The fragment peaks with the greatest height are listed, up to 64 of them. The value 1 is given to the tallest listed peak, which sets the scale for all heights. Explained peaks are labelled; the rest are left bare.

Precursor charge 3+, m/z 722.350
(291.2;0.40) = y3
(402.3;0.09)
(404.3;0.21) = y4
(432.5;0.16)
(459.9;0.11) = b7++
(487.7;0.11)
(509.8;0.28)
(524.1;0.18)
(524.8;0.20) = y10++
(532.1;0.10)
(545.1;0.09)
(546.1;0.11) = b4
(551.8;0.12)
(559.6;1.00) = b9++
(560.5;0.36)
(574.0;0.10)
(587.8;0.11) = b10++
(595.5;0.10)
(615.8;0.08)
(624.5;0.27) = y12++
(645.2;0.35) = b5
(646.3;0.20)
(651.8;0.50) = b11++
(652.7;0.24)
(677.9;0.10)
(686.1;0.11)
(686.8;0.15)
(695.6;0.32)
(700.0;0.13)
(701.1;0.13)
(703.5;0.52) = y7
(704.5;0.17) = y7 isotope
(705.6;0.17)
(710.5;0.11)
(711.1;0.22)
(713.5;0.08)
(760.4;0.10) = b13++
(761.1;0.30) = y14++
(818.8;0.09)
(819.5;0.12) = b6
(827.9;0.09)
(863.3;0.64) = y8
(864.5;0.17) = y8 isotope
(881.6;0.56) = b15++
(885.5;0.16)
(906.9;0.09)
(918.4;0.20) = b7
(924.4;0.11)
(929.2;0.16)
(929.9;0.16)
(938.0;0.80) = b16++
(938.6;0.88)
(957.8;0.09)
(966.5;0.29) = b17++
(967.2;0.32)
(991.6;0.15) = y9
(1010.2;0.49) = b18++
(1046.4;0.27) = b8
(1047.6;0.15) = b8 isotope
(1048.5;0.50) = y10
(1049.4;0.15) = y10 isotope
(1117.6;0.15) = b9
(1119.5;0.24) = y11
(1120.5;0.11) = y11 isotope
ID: M(ox)REIVC(pam)VQAGQC(cam)GNQIGSK, 90%
Elemental formula: C86H149N29O30S3
Monoisotopic mass: 2164.0187 Da
Backbone bonds with an ion: 14 of 18
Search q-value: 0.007
Source protein: Tubulin beta chain (TB927.1.2330, Q4GYY6)
Measured neutral mass: 2164.028 Da

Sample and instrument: Sample: Trypanosoma brucei. Sample conditions: material: cell lysate; treatment: affinity pull-down with TbUMSBP2 bait; extract: high-salt eluate, SDS-PAGE gel band, tryptic digest. Proteolysis was carried out with trypsin. MS instrument: LTQ Orbitrap | fragmentation: CID. Fragment m/z values are accurate only to about 0.5.